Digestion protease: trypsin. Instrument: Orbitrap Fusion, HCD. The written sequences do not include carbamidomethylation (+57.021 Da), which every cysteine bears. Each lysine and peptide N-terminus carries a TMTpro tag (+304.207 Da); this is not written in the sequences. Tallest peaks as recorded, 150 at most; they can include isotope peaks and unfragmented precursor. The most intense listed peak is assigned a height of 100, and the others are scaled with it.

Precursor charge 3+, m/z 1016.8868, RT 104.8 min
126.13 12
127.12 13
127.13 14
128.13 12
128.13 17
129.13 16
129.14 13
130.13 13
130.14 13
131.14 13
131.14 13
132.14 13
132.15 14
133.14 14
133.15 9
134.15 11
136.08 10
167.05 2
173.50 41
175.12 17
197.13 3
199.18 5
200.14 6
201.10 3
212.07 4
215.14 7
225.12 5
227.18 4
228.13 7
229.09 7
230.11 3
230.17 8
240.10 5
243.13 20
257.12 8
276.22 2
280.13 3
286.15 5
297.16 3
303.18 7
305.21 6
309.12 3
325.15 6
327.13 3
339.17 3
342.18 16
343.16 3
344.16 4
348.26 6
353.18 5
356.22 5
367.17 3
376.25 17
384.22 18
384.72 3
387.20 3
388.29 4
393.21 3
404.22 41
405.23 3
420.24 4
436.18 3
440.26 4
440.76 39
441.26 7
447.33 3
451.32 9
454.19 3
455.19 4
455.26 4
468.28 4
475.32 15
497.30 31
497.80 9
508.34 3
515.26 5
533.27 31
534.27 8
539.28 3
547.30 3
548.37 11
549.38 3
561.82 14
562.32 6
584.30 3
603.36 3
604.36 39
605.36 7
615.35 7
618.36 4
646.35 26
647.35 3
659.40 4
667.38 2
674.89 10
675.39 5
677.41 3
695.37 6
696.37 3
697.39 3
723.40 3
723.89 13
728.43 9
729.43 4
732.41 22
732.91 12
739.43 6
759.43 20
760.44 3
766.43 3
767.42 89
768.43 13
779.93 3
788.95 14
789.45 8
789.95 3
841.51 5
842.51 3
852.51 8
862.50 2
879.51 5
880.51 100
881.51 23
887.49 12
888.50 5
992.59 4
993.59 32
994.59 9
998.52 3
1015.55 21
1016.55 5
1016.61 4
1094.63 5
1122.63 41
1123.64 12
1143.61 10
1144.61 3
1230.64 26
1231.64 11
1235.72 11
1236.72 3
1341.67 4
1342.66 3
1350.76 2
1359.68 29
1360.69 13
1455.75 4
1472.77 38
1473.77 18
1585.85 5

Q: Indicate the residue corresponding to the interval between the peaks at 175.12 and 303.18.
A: The match is glutamine (Q): gap 128.06, residue mass 128.06.

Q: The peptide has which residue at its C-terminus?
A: Arginine, written R.

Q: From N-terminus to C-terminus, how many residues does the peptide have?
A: 23 residues long.

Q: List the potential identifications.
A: {"AVEYLLELNNIIESQQQLLETQR": 0.99}

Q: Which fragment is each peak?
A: y1 at 175.12; y2 at 303.18; y3 at 404.22; y4 at 533.27; y5 at 646.35; y6 at 759.43; y7 at 887.49; y9 at 1143.61; y10 at 1230.64; y11 at 1359.68; y12 at 1472.77; y13 at 1585.85; b1 at 376.25; b2 at 475.32; b3 at 604.36; b4 at 767.42; b5 at 880.51; b6 at 993.59; b7 at 1122.63; b8 at 1235.72; y2-NH3 at 286.15; y3-NH3 at 387.20; y4-H2O at 515.26; y8-NH3 at 998.52; y11-H2O at 1341.67; y12-NH3 at 1455.75; b5-H2O at 862.50; a1 at 348.26; a2 at 447.33; a4 at 739.43; a5 at 852.51; a7 at 1094.63; LL-CO internal at 199.18; LN-CO internal at 200.14; NN-CO internal at 201.10; LE-CO internal at 215.14; LE-H2O internal at 225.12; LL internal at 227.18; LN internal at 228.13; NN internal at 229.09; TQ internal at 230.11; LE internal at 243.13; QQ internal at 257.12; LNN internal at 342.18; SQQ internal at 344.16; LLE internal at 356.22; LNNI internal at 455.26; immonium Y at 136.08; tag ion at 305.21; tag reporter at 126.13; tag reporter at 127.12; tag reporter at 127.13; tag reporter at 128.13; tag reporter at 128.13; tag reporter at 129.13; tag reporter at 129.14; tag reporter at 130.13; tag reporter at 130.14; tag reporter at 131.14; tag reporter at 131.14; tag reporter at 132.14; tag reporter at 132.15; tag reporter at 133.14; tag reporter at 133.15; tag reporter at 134.15; y3 13C at 405.23; y4 13C at 534.27; b3 13C at 605.36; y5 13C at 647.35; y6 13C at 760.44; b4 13C at 768.43; b5 13C at 881.51; y7 13C at 888.50; b6 13C at 994.59; b7 13C at 1123.64; y9 13C at 1144.61; y10 13C at 1231.64; b8 13C at 1236.72; y11-H2O 13C at 1342.66; y11 13C at 1360.69; y12 13C at 1473.77

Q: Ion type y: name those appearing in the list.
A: y1, y2, y3, y4, y5, y6, y7, y9, y10, y11, y12 and y13.

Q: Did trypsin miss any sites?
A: No missed cleavages.

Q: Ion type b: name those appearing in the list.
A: b1, b2, b3, b4, b5, b6, b7 and b8.

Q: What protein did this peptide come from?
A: IQ motif and Sec7 domain ArfGEF 2 (Iqsec2, A0A8I6GKX8), residues 19 to 41.